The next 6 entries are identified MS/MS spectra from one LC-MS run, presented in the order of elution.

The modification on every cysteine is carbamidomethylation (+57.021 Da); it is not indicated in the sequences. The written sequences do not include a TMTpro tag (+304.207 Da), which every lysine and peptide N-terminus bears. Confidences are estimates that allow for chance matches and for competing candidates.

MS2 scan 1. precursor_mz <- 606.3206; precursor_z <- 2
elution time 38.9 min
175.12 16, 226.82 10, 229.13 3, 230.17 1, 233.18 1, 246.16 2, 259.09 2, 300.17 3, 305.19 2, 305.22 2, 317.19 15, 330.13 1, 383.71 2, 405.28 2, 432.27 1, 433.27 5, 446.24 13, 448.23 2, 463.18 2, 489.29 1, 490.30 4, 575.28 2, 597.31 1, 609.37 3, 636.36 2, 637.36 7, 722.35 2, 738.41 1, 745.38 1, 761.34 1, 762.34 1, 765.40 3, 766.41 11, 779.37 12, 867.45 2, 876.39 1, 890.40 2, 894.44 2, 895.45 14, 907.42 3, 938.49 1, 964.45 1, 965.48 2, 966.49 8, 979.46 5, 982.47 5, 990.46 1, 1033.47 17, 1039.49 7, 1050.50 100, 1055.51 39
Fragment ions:
| m/z | ion |
|---|---|
| 175.12 | y1 +R |
| 246.16 | y2 +A |
| 317.19 | y3 +A |
| 446.24 | y4 +E |
| 575.28 | y5 +E |
| 722.35 | y6 +F |
| 779.37 | y7 +G |
| 433.27 | b1 +Q |
| 490.30 | b2 +G |
| 637.36 | b3 +F |
| 766.41 | b4 +E |
| 895.45 | b5 +E |
| 966.49 | b6 +A |
| 229.13 | y2-NH3 |
| 300.17 | y3-NH3 |
| 762.34 | y7-NH3 |
| 405.28 | a1 |
| 609.37 | a3 |
| 738.41 | a4 |
| 867.45 | a5 |
| 938.49 | a6 |
| 597.31 | p-H2O^2 |
| 330.13 | internal EEA |
| 463.18 | internal GFEE |
| 305.22 | whole tag |
Rank 1: QGFEEAAR (confidence 99%)
Mods: only the fixed ones; Calculated monoisotopic mass: 1210.6267 Da; Error: -0.0 ppm; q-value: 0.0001

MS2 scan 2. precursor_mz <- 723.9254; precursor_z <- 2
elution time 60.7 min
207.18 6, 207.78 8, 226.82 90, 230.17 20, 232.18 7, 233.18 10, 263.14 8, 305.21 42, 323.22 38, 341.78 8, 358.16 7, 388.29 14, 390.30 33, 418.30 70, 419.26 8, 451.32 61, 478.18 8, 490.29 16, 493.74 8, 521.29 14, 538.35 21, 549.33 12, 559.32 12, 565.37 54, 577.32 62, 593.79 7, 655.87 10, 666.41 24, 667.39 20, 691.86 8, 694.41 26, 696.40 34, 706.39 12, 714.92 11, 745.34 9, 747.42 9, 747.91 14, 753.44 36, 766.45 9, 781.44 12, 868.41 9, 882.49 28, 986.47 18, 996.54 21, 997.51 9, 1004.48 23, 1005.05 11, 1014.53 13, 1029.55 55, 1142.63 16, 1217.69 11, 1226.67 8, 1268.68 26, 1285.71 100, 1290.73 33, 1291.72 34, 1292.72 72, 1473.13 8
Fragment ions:
| m/z | ion |
|---|---|
| 451.32 | y1 +K |
| 666.41 | y3 +TN |
| 753.44 | y4 +S |
| 1029.55 | y6 +FE |
| 418.30 | b1 +I |
| 565.37 | b2 +F |
| 694.41 | b3 +E |
| 781.44 | b4 +S |
| 882.49 | b5 +T |
| 996.54 | b6 +N |
| 390.30 | a1 |
| 714.92 | p-H2O^2 |
| 305.21 | whole tag |
Rank 1: IFESTNK (confidence 99%)
Mods: only the fixed ones; Calculated monoisotopic mass: 1445.8375 Da; Error: -0.9 ppm; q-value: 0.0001

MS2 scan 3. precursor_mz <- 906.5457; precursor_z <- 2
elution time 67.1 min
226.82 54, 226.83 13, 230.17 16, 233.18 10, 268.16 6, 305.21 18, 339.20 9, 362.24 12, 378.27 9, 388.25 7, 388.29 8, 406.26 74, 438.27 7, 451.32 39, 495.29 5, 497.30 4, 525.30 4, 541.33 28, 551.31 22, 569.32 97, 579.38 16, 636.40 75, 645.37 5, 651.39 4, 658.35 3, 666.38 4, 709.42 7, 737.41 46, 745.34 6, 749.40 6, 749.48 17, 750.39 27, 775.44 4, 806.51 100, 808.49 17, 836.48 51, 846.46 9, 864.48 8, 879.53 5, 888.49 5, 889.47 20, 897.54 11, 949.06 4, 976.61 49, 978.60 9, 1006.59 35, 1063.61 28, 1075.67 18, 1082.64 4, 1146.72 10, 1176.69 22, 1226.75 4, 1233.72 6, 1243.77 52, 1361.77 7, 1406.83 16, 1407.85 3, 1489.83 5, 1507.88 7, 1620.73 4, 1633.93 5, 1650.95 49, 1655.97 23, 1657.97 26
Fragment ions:
| m/z | ion |
|---|---|
| 451.32 | y1 +K |
| 579.38 | y2 +Q |
| 636.40 | y3 +G |
| 749.48 | y4 +I |
| 806.51 | y5 +G |
| 976.61 | y7 +AV |
| 1075.67 | y8 +V |
| 1146.72 | y9 +A |
| 1243.77 | y10 +P |
| 1406.83 | y11 +Y |
| 406.26 | b1 +T |
| 569.32 | b2 +Y |
| 666.38 | b3 +P |
| 737.41 | b4 +A |
| 836.48 | b5 +V |
| 1006.59 | b7 +AV |
| 1063.61 | b8 +G |
| 1176.69 | b9 +I |
| 1233.72 | b10 +G |
| 1361.77 | b11 +Q |
| 1226.75 | y10-NH3 |
| 551.31 | b2-H2O |
| 378.27 | a1 |
| 541.33 | a2 |
| 709.42 | a4 |
| 808.49 | a5 |
| 978.60 | a7 |
| 897.54 | p-H2O^2 |
| 268.16 | internal PAV |
| 339.20 | internal PAVA |
| 438.27 | internal PAVAV |
| 495.29 | internal PAVAVG |
| 305.21 | whole tag |
Rank 1: TYPAVAVGIGQK (confidence 90%); alternatively TYPAVAVGLGQK (confidence 5%)
The sequence fits with Ile and with Leu.
Mods: only the fixed ones; Calculated monoisotopic mass: 1811.0802 Da; Error: -1.9 ppm; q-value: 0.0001

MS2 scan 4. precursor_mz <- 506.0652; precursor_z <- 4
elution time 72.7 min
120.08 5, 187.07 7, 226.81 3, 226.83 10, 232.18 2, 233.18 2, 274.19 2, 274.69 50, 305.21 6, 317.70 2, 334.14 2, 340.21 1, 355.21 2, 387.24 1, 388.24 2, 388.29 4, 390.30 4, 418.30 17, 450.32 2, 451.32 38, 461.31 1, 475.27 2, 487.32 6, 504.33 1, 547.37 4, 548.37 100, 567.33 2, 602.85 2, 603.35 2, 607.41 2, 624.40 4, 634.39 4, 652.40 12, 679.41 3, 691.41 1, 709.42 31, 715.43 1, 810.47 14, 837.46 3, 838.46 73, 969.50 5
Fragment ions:
| m/z | ion |
|---|---|
| 451.32 | y1 +K |
| 607.41 | y3 +GV |
| 715.43 | b4 |
| 475.27 | b6^2 +PH |
| 567.33 | b8^2 +IA |
| 602.85 | b9^2 +A |
| 305.21 | whole tag |
| 603.35 | b9^2 isotope |
Rank 1: APLEPHIAALPGVK (confidence 90%)
Mods: only the fixed ones; Calculated monoisotopic mass: 2020.2330 Da; Error: -0.7 ppm; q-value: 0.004
Another precursor seems to contribute: ISFGEMPK (3+), giving y2 548.37, b3 652.40, y3 679.41, b4 709.42, b5 838.46, b6 969.50

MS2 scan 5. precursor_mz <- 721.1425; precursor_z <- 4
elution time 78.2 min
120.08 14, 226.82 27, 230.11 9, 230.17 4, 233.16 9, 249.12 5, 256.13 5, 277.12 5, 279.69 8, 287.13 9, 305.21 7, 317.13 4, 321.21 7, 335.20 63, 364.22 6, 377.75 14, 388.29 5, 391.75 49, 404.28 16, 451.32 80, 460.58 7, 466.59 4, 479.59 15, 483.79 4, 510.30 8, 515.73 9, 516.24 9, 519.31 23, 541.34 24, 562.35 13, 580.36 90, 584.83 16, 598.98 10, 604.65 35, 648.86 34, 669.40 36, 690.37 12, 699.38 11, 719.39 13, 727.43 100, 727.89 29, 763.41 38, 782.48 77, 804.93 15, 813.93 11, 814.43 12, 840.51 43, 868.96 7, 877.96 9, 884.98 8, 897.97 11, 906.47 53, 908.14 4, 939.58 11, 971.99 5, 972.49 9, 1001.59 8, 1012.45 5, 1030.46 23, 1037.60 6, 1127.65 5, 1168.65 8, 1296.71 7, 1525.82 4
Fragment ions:
| m/z | ion |
|---|---|
| 451.32 | y1 +K |
| 580.36 | y2 +E |
| 727.43 | y3 +F |
| 364.22 | y3^2 |
| 840.51 | y4 +L |
| 939.58 | y5 +V |
| 1127.65 | y7 +GM |
| 404.28 | b1 +V |
| 541.34 | b2 +H |
| 669.40 | b3 +Q |
| 335.20 | b3^2 |
| 782.48 | b4 +I |
| 391.75 | b4^2 |
| 483.79 | b6^2 +PS |
| 1037.60 | b7 +A |
| 519.31 | b7^2 |
| 1168.65 | b8 +M |
| 584.83 | b8^2 |
| 1296.71 | b9 +Q |
| 648.86 | b9^2 |
| 699.38 | b10^2 +T |
| 727.89 | b11^2 +G |
| 1525.82 | b12 +A |
| 763.41 | b12^2 |
| 813.93 | b13^2 +T |
| 877.96 | b14^2 +Q |
| 906.47 | b15^2 +G |
| 971.99 | b16^2 +M |
| 562.35 | y2-H2O |
| 510.30 | b7-H2O^2 |
| 690.37 | b10-H2O^2 |
| 804.93 | b13-H2O^2 |
| 868.96 | b14-H2O^2 |
| 897.97 | b15-NH3^2 |
| 230.11 | internal QT |
| 249.12 | internal FE-CO |
| 256.13 | internal PSA |
| 277.12 | internal FE |
| 287.13 | internal QTG |
| 317.13 | internal QGM |
| 120.08 | Imm-F |
| 305.21 | whole tag |
| 814.43 | b13^2 isotope |
| 972.49 | b16^2 isotope |
Rank 1: VHQIPSAMQTGATQGMVLFEK (confidence 99%)
Mods: only the fixed ones; Calculated monoisotopic mass: 2880.5487 Da; Error: -2.7 ppm; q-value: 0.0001

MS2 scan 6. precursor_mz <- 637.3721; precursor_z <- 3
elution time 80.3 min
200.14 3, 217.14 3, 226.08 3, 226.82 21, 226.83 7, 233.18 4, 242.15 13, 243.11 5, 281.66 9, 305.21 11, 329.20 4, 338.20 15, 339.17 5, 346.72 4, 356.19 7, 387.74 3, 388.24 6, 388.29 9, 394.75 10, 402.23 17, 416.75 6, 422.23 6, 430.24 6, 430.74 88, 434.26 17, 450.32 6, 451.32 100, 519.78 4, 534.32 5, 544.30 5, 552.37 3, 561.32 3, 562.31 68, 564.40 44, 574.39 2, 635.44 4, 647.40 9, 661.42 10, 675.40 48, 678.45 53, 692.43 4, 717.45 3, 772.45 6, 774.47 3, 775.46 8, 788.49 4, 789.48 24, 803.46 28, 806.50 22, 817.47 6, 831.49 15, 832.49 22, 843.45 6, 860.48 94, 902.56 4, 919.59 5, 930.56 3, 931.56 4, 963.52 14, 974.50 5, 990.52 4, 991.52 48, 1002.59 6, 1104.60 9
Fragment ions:
| m/z | ion |
|---|---|
| 451.32 | y1 +K |
| 564.40 | y2 +L |
| 678.45 | y3 +N |
| 806.50 | y4 +Q |
| 919.59 | y5 +L |
| 434.26 | b1 +E |
| 562.31 | b2 +Q |
| 675.40 | b3 +L |
| 803.46 | b4 +Q |
| 860.48 | b5 +G |
| 991.52 | b6 +M |
| 1104.60 | b7 +L |
| 661.42 | y3-NH3 |
| 788.49 | y4-H2O |
| 789.48 | y4-NH3 |
| 902.56 | y5-NH3 |
| 544.30 | b2-H2O |
| 843.45 | b5-NH3 |
| 974.50 | b6-NH3 |
| 534.32 | a2 |
| 647.40 | a3 |
| 775.46 | a4 |
| 963.52 | a6 |
| 242.15 | internal QL |
| 243.11 | internal QN |
| 356.19 | internal LQN |
| 305.21 | whole tag |
Rank 1: EQLQGMLQNLK (confidence 99%)
Mods: only the fixed ones; Calculated monoisotopic mass: 1909.0952 Da; Error: -0.4 ppm; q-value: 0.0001

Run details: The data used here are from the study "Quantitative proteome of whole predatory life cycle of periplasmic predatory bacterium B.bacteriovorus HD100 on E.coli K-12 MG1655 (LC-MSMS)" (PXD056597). Sample: Bdellovibrio bacteriovorus HD100. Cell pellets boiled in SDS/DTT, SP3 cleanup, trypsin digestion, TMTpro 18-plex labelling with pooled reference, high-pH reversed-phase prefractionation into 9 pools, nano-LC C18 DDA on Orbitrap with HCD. Conditions of this sample: strain: HD100 and K-12 MG1655; material: cell pellet; genotype: wild type; medium: Ca/HEPES buffer. Cleaved with trypsin. Recorded on Orbitrap Fusion Lumos.